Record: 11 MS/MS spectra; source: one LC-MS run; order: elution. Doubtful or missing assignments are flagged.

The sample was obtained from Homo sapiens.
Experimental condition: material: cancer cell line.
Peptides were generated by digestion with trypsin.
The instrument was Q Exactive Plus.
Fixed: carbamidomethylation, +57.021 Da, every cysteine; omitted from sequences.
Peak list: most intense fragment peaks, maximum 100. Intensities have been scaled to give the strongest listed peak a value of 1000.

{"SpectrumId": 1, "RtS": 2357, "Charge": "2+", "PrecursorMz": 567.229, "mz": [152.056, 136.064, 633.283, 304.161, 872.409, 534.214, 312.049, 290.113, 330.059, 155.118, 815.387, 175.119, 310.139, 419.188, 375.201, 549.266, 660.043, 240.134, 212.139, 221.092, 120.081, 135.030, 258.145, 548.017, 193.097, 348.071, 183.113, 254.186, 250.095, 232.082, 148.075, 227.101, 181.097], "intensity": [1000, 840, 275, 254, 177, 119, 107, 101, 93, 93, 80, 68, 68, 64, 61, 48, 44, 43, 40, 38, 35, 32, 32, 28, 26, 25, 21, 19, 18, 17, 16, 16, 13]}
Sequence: YGS(ph)IVDDER
Posterior probability: 99%
Annotated peaks: y1 (175.119) | a2 (193.097) | b2 (221.092) | b3-98 (290.113) | y2 (304.161) | y3 (419.188) | y4 (534.214) | y5 (633.283) | y7-98 (815.387) | y8-98 (872.409)

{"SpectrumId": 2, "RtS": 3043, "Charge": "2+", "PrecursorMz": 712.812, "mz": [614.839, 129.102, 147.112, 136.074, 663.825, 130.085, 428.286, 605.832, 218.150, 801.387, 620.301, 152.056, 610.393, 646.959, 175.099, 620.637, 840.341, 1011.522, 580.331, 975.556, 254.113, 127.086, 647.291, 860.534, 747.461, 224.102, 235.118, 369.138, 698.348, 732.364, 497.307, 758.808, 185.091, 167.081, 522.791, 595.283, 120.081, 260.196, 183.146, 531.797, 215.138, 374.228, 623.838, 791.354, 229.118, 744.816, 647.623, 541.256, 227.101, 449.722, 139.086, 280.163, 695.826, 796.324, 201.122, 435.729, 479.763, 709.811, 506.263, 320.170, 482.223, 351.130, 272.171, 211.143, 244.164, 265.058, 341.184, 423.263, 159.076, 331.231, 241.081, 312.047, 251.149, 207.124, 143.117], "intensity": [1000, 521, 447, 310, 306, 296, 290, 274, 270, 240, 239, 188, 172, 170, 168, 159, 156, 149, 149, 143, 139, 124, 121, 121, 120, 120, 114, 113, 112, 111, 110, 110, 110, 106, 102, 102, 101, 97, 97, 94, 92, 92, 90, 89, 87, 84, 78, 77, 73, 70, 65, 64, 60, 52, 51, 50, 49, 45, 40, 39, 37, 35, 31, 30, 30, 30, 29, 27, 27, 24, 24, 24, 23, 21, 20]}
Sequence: S(ph)PSDLHIS(ph)PLAK
Posterior probability: 98%
Annotated peaks: y1-18 (129.102) | y1-17 (130.085) | y1 (147.112) | b2-98 (167.081) | y2-17 (201.122) | y2 (218.150) | b3-98 (254.113) | b2 (265.058) | y3 (331.231) | b4-98 (369.138) | y7-98^2 (374.228) | y4 (428.286) | y8^2 (479.763) | b5-98 (482.223) | y5-98 (497.307) | y10-98^2 (531.797) | y11-98^2 (580.331) | y5 (595.283) | y6-98 (610.393) | y11-18^2 (620.301) | p-98^2 (663.825) | b7-98 (732.364) | y7-98 (747.461) | y8-98 (860.534) | y9-98 (975.556)

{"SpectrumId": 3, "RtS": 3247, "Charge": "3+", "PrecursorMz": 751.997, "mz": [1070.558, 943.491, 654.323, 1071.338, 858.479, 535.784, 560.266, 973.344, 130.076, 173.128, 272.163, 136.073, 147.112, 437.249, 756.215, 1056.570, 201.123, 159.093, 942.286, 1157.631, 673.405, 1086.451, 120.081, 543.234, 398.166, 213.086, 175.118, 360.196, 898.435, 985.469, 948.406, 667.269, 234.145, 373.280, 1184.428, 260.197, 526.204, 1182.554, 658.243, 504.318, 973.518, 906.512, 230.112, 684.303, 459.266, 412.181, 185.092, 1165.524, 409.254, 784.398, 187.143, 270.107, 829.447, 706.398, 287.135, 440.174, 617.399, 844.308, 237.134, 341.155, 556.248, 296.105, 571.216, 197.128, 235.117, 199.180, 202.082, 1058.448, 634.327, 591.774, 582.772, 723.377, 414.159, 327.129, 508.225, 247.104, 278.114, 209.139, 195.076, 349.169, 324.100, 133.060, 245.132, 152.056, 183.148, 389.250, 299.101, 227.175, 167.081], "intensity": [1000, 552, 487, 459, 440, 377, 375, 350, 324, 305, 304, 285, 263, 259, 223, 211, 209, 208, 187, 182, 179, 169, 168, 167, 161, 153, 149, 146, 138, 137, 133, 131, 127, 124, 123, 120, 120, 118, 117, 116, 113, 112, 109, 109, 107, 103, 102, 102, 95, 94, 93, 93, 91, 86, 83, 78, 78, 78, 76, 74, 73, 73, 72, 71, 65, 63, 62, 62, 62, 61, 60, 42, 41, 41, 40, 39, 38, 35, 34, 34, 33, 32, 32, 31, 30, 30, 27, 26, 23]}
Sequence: RDS(ph)SDDWEIPDGQITVGQR
Posterior probability: 60%
Competing matches: RDSS(ph)DDWEIPDGQITVGQR 40%
The doubt is over which residue is modified.
Annotated peaks under the best match: Imm-W (159.093) | y1 (175.118) | internal-PDG (270.107) | b3-98 (341.155) | y3 (360.196) | internal-PDGQ (398.166) | y4 (459.266) | y10^2 (535.784) | b6-98 (658.243) | y6 (673.405) | b6 (756.215) | b7-98 (844.308) | y8 (858.479) | b7 (942.286) | y9 (973.518) | y10 (1070.558) | b8 (1071.338) | b9-98 (1086.451) | b9 (1184.428)

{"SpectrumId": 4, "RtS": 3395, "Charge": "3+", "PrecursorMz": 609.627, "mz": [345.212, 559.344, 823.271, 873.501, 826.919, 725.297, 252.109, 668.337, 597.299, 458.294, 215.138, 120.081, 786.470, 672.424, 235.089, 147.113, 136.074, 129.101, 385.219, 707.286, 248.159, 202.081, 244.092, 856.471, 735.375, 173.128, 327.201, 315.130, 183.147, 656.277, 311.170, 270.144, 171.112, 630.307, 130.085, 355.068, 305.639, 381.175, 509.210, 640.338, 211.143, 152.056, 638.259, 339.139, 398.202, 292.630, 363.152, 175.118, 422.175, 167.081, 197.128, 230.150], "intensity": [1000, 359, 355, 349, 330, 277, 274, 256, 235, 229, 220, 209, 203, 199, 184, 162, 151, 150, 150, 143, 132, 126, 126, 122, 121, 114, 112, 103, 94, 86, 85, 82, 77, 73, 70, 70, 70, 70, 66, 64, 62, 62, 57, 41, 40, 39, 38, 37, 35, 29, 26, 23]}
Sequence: NHSTS(ph)FSLSNLTLPTK
Posterior probability: 55%
Competing matches: NHST(ph)SFSLSNLTLPTK 30%; NHSTSFS(ph)LSNLTLPTK 10%
The doubt is over which residue is modified.
Annotated peaks under the best match: Imm-F (120.081) | y1-18 (129.101) | y1-17 (130.085) | y1 (147.113) | internal-LP-28 (183.147) | internal-LT-18 (197.128) | internal-SN (202.081) | internal-LP (211.143) | internal-LT (215.138) | y2-18 (230.150) | y2 (248.159) | b2 (252.109) | y3-18 (327.201) | b3 (339.139) | y3 (345.212) | b4-18 (422.175) | y4 (458.294) | b5-98 (509.210) | y5 (559.344) | b6-98 (656.277) | y6 (672.424) | y7 (786.470) | b7-18 (823.271) | y8-17 (856.471) | y8 (873.501)

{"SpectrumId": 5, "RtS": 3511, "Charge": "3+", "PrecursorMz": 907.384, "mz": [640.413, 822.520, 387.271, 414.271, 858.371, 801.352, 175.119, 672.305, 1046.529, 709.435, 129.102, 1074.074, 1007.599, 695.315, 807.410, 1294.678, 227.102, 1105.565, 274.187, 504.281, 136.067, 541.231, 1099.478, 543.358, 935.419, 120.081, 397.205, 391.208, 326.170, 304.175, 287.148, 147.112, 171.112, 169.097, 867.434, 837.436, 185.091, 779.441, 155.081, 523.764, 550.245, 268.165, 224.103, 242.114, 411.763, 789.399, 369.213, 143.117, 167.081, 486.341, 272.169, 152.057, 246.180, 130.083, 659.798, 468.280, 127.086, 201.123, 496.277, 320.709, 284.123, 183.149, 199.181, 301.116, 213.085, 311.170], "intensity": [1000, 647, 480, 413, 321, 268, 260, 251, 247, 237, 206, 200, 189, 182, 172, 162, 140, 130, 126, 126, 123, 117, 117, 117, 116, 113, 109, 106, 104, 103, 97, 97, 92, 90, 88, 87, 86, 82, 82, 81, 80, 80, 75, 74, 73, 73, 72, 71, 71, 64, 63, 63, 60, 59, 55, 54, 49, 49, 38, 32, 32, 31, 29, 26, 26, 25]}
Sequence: FRSPS(ph)DEGPGSMGDDGQLS(ph)PGVLVR
Posterior probability: 75%
Competing matches: FRS(ph)PSDEGPGSMGDDGQLS(ph)PGVLVR 20%
The doubt is over which residue is modified.
Annotated peaks under the best match: Imm-F (120.081) | internal-GP-28 (127.086) | internal-GP (155.081) | internal-SP-18 (167.081) | y1 (175.119) | internal-SP (185.091) | internal-PGS-18 (224.103) | internal-PGS (242.114) | y2 (274.187) | internal-EGP (284.123) | b2-17 (287.148) | internal-DGQ (301.116) | b2 (304.175) | y6^2 (320.709) | y3 (387.271) | b3 (391.208) | y8-98^2 (411.763) | y4 (486.341) | y5 (543.358) | b11-98^2 (550.245) | y6 (640.413) | y12-17^2 (659.798) | b6-98 (672.305) | y7-98 (709.435) | y7-18 (789.399) | b7-98 (801.352) | y7 (807.410) | y8-98 (822.520) | b8-98 (858.371) | y10-98 (1007.599) | b11-98 (1099.478) | y10 (1105.565) | y13-98 (1294.678)

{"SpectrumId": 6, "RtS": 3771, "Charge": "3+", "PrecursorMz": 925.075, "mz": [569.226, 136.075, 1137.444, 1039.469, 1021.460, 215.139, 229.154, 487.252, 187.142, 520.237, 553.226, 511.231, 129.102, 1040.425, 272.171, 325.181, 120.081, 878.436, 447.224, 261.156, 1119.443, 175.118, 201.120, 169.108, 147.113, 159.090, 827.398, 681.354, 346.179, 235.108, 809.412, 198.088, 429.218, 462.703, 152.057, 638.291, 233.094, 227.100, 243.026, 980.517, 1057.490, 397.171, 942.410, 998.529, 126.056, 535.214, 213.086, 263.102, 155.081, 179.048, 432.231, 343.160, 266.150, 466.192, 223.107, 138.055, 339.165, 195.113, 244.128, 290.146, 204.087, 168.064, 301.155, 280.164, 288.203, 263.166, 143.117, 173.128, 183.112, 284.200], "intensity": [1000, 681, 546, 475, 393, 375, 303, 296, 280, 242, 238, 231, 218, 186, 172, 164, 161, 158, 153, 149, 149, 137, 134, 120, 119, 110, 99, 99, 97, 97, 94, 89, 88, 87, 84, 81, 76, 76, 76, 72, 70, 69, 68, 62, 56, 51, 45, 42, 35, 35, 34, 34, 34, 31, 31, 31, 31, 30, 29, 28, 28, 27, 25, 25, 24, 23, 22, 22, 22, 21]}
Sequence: TLMTPVQNLEQSYMPPDSSS(ph)PENK
Posterior probability: 55%
Competing matches: TLMTPVQNLEQSYMPPDSS(ph)SPENK 15%; TLMTPVQNLEQSYMPPDS(ph)SSPENK 15%
The doubt is over which residue is modified.
Annotated peaks under the best match: y1-18 (129.102) | Imm-Y (136.075) | y1 (147.113) | a2 (187.142) | internal-PP (195.113) | internal-PD (213.086) | b2 (215.139) | internal-MT (233.094) | y4^2 (244.128) | y2 (261.156) | b3 (346.179) | internal-PPDS (397.171) | b4-18 (429.218) | b4 (447.224) | y4 (487.252) | y10-98^2 (520.237) | y10^2 (569.226) | internal-PVQNLE (681.354) | y9-98 (942.410) | b9-18 (980.517) | b9 (998.529) | y10-98 (1039.469) | y10-18 (1119.443) | y10 (1137.444)

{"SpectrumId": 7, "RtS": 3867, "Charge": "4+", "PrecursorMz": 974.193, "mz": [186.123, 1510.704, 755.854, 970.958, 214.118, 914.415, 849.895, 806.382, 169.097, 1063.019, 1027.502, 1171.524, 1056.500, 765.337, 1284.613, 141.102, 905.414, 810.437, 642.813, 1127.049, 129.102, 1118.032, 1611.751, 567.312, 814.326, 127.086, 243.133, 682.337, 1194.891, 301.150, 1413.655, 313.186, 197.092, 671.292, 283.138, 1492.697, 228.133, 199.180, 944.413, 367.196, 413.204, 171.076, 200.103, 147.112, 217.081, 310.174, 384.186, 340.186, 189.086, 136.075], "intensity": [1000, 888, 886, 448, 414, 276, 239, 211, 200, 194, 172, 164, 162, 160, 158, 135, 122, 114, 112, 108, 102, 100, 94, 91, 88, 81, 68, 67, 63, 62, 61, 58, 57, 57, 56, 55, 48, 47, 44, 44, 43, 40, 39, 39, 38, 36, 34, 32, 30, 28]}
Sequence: NVSTGS(ph)AENEEKSEVQAIIESTPELDMDKDLSGYK
Posterior probability: 45%
Competing matches: NVSTGSAENEEKS(ph)EVQAIIESTPELDMDKDLSGYK 40%; NVST(ph)GSAENEEKSEVQAIIESTPELDMDKDLSGYK 10%
The doubt is over which residue is modified.
Annotated peaks under the best match: y1-18 (129.102) | Imm-Y (136.075) | y1 (147.112) | internal-ST-18 (171.076) | a2 (186.123) | internal-ST (189.086) | b2-17 (197.092) | internal-QA (200.103) | b2 (214.118) | internal-SE (217.081) | internal-VQ (228.133) | internal-IE (243.133) | b3-18 (283.138) | b3 (301.150) | y2 (310.174) | internal-QAI (313.186) | internal-PEL (340.186) | y3 (367.196) | b4-18 (384.186) | y5 (567.312) | y11^2 (642.813) | y6 (682.337) | y13^2 (755.854) | y14^2 (806.382) | y7 (810.437) | y15^2 (849.895) | y16-18^2 (905.414) | y16^2 (914.415) | y17^2 (970.958) | y18^2 (1027.502) | y9 (1056.500) | y19^2 (1063.019) | y20-18^2 (1118.032) | y20^2 (1127.049) | y10 (1171.524) | y11 (1284.613) | y12 (1413.655) | y13-18 (1492.697) | y13 (1510.704) | y14 (1611.751)

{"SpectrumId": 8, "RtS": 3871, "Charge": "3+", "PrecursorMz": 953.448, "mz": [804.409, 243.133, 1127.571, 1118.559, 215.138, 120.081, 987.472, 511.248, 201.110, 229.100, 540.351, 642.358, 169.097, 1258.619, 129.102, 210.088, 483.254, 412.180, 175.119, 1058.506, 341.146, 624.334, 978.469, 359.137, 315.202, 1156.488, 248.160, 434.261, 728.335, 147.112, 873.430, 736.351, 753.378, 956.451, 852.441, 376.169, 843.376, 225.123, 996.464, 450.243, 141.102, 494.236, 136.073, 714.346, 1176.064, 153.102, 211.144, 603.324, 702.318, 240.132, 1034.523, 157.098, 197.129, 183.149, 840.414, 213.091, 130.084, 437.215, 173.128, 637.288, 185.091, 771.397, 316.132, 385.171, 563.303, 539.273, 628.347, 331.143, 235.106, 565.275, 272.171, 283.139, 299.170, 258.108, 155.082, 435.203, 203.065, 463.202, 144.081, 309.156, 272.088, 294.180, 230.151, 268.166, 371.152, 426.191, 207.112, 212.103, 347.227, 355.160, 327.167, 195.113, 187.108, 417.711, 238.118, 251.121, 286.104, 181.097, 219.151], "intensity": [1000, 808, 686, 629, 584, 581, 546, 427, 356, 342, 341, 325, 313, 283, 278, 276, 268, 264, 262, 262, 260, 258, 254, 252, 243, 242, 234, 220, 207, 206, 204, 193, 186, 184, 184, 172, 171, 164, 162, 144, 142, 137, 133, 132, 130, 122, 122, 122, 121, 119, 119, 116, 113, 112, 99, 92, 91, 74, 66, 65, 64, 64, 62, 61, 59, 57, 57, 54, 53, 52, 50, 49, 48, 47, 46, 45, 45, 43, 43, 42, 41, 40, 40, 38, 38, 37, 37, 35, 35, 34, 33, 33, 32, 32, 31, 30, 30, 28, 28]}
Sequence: ELVPDQAVISDSTFSLANS(ph)PGSESVTK
Posterior probability: 99%
Annotated peaks: Imm-F (120.081) | y1-18 (129.102) | y1-17 (130.084) | y1 (147.112) | a2 (215.138) | b2-18 (225.123) | y2-18 (230.151) | b2 (243.133) | y2 (248.160) | internal-QAV (299.170) | internal-PDQ (341.146) | y3 (347.227) | internal-PDQA (412.180) | y4 (434.261) | y9-98^2 (437.215) | y10-98^2 (494.236) | internal-PDQAV (511.248) | y5 (563.303) | internal-PDQAVI (624.334) | b7-17 (736.351) | b7 (753.378) | y8 (804.409) | b8 (852.441) | y9-98 (873.430) | y10-98 (987.472) | y11-98 (1058.506) | y11 (1156.488) | y13-98 (1258.619)

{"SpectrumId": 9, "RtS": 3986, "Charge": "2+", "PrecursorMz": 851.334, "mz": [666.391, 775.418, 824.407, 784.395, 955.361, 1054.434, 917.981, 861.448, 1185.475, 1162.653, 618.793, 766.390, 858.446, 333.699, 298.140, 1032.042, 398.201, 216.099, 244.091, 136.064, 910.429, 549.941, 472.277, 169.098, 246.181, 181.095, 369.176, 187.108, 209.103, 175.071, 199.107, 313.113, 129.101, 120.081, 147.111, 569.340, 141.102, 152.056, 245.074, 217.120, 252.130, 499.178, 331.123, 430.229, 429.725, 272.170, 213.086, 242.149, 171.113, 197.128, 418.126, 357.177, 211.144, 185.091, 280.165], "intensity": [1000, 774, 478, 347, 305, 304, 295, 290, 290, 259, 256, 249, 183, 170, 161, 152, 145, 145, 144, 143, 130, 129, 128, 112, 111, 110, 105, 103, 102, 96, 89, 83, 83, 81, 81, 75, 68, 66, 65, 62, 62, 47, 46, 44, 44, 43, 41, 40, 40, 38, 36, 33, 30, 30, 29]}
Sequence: SQDDAMVDY(ph)FFQR
Posterior probability: 90%
Annotated peaks: Imm-F (120.081) | b2 (216.099) | b3-18 (313.113) | b3 (331.123) | b5-18 (499.178) | y6 (955.361) | y7 (1054.434) | y8 (1185.475)

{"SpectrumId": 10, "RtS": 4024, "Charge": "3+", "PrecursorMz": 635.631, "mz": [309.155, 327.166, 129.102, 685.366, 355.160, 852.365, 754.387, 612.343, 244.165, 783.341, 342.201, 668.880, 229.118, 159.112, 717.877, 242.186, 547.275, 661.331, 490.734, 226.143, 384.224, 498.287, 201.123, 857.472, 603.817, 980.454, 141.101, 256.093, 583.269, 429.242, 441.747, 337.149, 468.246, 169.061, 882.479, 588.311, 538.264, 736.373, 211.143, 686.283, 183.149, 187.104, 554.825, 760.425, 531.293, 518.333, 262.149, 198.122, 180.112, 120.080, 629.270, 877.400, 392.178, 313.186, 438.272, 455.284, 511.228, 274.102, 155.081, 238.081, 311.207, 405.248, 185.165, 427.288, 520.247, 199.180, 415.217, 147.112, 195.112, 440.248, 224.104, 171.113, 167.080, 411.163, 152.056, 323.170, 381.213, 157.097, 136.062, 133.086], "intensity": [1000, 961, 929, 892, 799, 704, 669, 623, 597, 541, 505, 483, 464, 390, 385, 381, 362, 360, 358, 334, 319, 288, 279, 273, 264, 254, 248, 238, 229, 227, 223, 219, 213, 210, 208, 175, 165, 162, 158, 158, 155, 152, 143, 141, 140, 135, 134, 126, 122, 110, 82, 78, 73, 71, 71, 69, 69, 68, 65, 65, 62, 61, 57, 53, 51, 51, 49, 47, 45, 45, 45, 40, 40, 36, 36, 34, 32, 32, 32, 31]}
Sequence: EGSVLDILKS(ph)PGFAS(ph)PK
Posterior probability: 99%
Annotated peaks: Imm-F (120.080) | y1-18 (129.102) | y1 (147.112) | internal-PG (155.081) | y3-98^2 (157.097) | b2-18 (169.061) | internal-LD-28 (201.123) | internal-LD (229.118) | internal-LK (242.186) | y2 (244.165) | b3-18 (256.093) | b3 (274.102) | y3-98 (313.186) | internal-LDI (342.201) | b4-18 (355.160) | y4-98 (384.224) | y7^2 (392.178) | y3 (411.163) | internal-SVLD (415.217) | internal-LDIL (455.284) | b5-18 (468.246) | y9-98^2 (490.734) | y5-98 (531.293) | y10-98^2 (547.275) | b6-18 (583.269) | y6-98 (588.311) | y11-98^2 (603.817) | y5 (629.270) | y12-98^2 (661.331) | y7-98 (685.366) | y6 (686.283) | y13-98^2 (717.877) | y7 (783.341) | y8-98 (852.365) | y9-98 (980.454)

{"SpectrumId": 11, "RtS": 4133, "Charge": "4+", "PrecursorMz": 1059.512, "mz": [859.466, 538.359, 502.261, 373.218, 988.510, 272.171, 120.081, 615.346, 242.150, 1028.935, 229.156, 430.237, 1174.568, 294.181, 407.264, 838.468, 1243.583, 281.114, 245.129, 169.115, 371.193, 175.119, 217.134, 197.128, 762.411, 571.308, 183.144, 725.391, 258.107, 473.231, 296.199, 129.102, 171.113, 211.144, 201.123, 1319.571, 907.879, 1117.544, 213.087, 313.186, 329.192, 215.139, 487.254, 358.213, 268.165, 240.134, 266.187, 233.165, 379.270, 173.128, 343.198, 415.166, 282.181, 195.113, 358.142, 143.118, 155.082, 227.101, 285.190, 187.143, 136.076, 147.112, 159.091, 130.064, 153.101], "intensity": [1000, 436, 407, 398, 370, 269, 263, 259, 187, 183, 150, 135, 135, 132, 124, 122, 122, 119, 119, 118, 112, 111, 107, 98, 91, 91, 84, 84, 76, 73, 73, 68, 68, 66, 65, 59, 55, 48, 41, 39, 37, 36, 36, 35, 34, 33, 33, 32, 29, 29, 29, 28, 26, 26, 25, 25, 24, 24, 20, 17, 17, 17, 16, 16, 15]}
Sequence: VTIQELTAPLLTTAQAKPGETQEEETNS(ph)GEEPFIETPR
Posterior probability: 45%
Competing matches: VTIQELTAPLLTTAQAKPGETQEEET(ph)NSGEEPFIETPR 20%; VTIQELT(ph)APLLTTAQAKPGETQEEETNSGEEPFIETPR 10%; VTIQELTAPLLTTAQAKPGET(ph)QEEETNSGEEPFIETPR 5%
The doubt is over which residue is modified.
Annotated peaks under the best match: Imm-F (120.081) | internal-PG (155.082) | a2 (173.128) | y1 (175.119) | internal-TI-28 (187.143) | internal-TI-18 (197.128) | b2 (201.123) | internal-PL (211.144) | internal-TI (215.139) | internal-PF-28 (217.134) | internal-EP (227.101) | internal-IQ (242.150) | internal-PF (245.129) | internal-QE (258.107) | y2 (272.171) | internal-APL (282.181) | b3-18 (296.199) | internal-TIQ (343.198) | internal-PFI (358.213) | internal-IQE (371.193) | y3 (373.218) | y7^2 (430.237) | internal-EPFI (487.254) | y4 (502.261) | b5 (571.308) | y5 (615.346) | y6 (762.411) | b8-18 (838.468) | y7 (859.466) | y15^2 (907.879) | y8 (988.510) | y9 (1117.544) | y10 (1174.568) | y11-98 (1243.583) | y23-17^2 (1319.571)